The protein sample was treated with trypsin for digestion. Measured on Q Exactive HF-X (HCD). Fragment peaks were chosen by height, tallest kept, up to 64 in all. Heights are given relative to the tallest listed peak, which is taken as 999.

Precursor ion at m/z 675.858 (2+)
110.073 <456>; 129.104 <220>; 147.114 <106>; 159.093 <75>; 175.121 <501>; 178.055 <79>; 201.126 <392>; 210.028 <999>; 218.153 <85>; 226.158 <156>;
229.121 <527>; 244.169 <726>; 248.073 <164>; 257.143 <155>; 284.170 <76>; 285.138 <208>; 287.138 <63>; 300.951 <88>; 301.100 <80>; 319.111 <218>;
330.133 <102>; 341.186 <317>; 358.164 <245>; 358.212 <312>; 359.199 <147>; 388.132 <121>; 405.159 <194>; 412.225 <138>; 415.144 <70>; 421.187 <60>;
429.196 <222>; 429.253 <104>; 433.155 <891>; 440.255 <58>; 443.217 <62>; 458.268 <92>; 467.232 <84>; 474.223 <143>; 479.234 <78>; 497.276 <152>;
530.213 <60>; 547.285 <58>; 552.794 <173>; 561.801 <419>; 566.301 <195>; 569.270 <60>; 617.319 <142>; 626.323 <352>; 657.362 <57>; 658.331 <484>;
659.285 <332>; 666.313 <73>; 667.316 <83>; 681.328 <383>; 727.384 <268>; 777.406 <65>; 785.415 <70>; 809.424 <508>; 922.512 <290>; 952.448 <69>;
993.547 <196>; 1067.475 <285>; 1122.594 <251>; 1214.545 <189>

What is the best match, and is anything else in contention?
VEEALKDVYER (prob. 0.99)

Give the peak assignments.
y1: 175.121
a2: 201.126
b2: 229.121
y2-NH3: 287.138
int. EEA: 330.133
b3: 358.164
int. EEAL: 443.217
y3: 467.232
y8++: 497.276
y9-H2O++: 552.794
y9++: 561.801
y4: 566.301
y10-H2O++: 617.319
y10++: 626.323
y5: 681.328
b7: 785.415
y6: 809.424
y7: 922.512
y8: 993.547
y9: 1122.594

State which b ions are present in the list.
b2, b3 and b7.

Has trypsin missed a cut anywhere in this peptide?
Missed cleavages: 1; C-terminal to K6.

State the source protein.
DNA-directed RNA polymerase subunit beta (rpoB, A0AB35G0Y6, Leuconostoc gelidum), residues 235 to 245; number of other genes with the same peptide: 2.

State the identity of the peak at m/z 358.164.
m/z 358.164 = b3; the first 3 residues (VEE), charge 1+.